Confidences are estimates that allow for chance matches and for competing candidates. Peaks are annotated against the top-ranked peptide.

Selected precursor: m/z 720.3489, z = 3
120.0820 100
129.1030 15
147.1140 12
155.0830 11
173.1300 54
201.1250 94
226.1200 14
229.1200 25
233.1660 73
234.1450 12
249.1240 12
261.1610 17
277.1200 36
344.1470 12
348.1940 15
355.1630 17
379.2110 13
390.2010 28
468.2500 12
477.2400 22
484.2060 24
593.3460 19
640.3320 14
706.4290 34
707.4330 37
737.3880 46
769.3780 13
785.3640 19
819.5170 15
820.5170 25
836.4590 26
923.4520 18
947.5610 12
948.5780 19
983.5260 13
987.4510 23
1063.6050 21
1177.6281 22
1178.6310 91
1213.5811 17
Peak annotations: {"147.1140": "y1", "234.1450": "y2", "468.2500": "y4", "640.3320": "y6", "769.3780": "y7", "987.4510": "y9", "785.3640": "y15++", "201.1250": "b2", "348.1940": "b3", "477.2400": "b4", "129.1030": "y1-H2O", "923.4520": "y9-CH4SO", "173.1300": "a2", "226.1200": "int(PGA)", "355.1630": "int(PGAE)", "484.2060": "int(PGAEE)", "120.0820": "imm(F)"}
Leading candidate: SIFEIPGAEEVAM(ox)ETASFSK
Reliability: 99%
Monoisotopic mass: 2158.0140 Da; Cleavages seen: 10 of 19; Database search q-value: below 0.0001; Species: Arabidopsis thaliana; Precursor neutral mass: 2158.025 Da; Residues the ladder does not order: S1-I2, P6-V11, A12-M13, T15-A16, S17-F18

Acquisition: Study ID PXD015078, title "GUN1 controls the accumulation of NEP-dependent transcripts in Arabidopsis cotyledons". The sample was prepared from Arabidopsis thaliana. Conditions of this sample: strain: Col-0; genotype: wild type; material: seedlings (cotyledons); treatment: lincomycin; time: 6 days after sowing; extract: soluble protein fraction. The digesting enzyme was trypsin. The peptides were measured on Q Exactive.